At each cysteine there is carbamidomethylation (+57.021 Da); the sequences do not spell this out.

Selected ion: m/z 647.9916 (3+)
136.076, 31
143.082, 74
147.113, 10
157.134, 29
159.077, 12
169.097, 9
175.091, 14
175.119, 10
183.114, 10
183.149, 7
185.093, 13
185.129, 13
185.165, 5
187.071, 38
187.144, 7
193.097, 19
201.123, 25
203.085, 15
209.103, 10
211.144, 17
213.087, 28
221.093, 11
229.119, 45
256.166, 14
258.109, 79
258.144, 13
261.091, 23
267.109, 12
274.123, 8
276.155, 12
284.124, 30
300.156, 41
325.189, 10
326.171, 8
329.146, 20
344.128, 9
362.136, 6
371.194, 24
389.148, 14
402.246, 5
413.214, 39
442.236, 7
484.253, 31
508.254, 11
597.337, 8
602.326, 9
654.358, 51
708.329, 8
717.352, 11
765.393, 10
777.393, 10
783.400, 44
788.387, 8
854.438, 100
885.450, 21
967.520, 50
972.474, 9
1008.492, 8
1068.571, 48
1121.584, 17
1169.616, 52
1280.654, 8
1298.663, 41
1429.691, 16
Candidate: AALDAAMETTLAEGLAHEK
Confidence in the match: high, 99%
Also possible: -
Precursor mass error: +0.8 ppm
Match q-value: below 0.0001
Observed mass: 1940.953 Da
Order not shown by the fragments: none
Annotated peaks: 143.082 b(2); 147.113 y(1); 157.134 AL-CO internal; 159.077 DA-CO internal; 175.091 AM-CO internal; 185.129 AL internal; 187.071 DA internal; 201.123 LD-CO internal; 203.085 AM internal; 209.103 AH internal; 229.119 LD internal; 256.166 b(3); 258.109 DAA internal; 258.144 y(2)-H2O; 261.091 ME internal; 267.109 HE internal; 274.123 AAM internal; 276.155 y(2); 300.156 ALD internal; 344.128 MET-H2O internal; 362.136 MET internal; 371.194 b(4); 389.148 DAAM internal; 413.214 y(3); 484.253 y(4); 597.337 y(5); 654.358 y(6); 765.393 y(7)-H2O; 777.393 y(15)-H2O²⁺; 783.400 y(7); 854.438 y(8); 967.520 y(9); 1068.571 y(10); 1169.616 y(11); 1280.654 y(12)-H2O; 1298.663 y(12); 1429.691 y(13)

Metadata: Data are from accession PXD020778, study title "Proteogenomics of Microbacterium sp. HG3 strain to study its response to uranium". Sample: Microbacterium sp. The sample: strain: HG3. Digestion protease: trypsin. The spectra were recorded on Q Exactive HF.